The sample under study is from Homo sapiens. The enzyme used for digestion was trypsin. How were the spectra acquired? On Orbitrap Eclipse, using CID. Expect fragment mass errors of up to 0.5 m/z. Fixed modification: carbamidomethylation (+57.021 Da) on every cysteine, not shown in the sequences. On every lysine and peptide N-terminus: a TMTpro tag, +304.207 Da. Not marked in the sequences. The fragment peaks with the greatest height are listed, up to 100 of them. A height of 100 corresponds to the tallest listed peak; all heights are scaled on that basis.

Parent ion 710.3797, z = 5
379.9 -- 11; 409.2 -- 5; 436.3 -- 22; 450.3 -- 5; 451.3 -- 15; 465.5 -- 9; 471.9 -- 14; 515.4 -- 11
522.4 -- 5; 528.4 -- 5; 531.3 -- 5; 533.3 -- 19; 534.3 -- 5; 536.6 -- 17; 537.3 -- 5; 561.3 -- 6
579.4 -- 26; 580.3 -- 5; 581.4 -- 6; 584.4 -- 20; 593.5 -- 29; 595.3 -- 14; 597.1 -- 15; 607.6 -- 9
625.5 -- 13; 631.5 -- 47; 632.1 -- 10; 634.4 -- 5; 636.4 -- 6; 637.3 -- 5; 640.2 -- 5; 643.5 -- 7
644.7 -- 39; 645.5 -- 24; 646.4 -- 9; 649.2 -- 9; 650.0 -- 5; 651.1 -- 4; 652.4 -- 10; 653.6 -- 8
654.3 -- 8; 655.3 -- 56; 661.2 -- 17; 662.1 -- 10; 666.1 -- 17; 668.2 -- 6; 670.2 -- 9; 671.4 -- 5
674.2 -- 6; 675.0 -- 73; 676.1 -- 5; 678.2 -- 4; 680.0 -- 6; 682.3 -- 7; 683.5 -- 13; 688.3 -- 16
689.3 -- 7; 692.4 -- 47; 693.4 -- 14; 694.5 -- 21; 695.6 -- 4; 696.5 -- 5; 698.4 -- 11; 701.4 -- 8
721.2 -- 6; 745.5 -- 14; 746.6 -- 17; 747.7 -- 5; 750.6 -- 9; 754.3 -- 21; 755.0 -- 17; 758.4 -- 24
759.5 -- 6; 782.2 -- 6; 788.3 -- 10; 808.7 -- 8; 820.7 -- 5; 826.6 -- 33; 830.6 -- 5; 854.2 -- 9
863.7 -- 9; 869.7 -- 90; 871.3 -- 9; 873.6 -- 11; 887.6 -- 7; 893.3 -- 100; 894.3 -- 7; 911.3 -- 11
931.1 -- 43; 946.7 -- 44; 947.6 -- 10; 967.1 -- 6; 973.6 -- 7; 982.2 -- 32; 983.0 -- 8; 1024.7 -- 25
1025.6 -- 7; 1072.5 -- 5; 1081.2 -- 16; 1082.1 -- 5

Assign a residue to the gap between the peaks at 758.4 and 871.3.
They sit 112.9 apart, and that matches leucine or isoleucine (L/I) (residue mass 113.1).

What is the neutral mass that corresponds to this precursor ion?
Using (m/z − 1.00728) × 5, the mass is 3546.862 Da.

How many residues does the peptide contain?
It has 26 residues.

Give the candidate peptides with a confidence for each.
  VEPQLAEDQPVHGDIDLVMNLIDNHK - 0.99

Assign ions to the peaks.
y1 451.3, b2 533.3, b2 13C 534.3, y9^2 694.5, b4 758.4, b4 13C 759.5, y19^3 826.6, y20^3 869.7, b5 871.3, y21^3 893.3, y22^3 931.1, b15^2 967.1, b16^2 1024.7, b17^2 1081.2

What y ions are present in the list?
y1, y9, y19, y20, y21 and y22.